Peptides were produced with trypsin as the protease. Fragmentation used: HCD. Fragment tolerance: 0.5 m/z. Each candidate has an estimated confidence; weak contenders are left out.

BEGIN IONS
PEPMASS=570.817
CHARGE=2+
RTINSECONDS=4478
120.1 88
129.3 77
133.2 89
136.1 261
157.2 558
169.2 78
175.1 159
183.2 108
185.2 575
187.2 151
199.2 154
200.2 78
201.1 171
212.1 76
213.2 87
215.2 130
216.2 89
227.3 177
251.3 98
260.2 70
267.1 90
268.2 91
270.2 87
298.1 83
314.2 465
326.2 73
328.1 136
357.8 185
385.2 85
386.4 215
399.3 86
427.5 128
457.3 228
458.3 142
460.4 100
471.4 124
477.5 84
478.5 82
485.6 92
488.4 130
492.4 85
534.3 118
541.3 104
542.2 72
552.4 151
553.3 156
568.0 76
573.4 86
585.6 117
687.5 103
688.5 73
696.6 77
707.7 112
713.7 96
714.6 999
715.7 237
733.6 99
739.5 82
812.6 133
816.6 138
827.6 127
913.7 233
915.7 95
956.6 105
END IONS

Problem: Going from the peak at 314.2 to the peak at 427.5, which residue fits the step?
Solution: Gap: 113.3 | Match: leucine or isoleucine (L/I) | Residue mass: 113.1

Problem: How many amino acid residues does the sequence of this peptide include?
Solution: A total of 10 residues.

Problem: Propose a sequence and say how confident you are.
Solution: ALELPELAER (almost certain)

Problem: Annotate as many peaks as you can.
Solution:
mz,ion
714.6,y6
185.2,b2
157.2,a2
314.2,b3
715.7,y6 M+1
357.8,y6^2
175.1,y1
488.4,y4
427.5,b4
827.6,y7
471.4,y4-NH3
956.6,y8
399.3,a4
696.6,y6-H2O

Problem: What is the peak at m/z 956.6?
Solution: m/z 956.6 is assigned as y8, that is, the last 8 residues (ELPELAER), charge 1+.

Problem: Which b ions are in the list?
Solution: b2, b3 and b4.

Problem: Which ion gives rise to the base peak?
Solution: For m/z 714.6, the assignment is y6: the last 6 residues (PELAER), charge 1+.

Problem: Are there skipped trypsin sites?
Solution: No, none.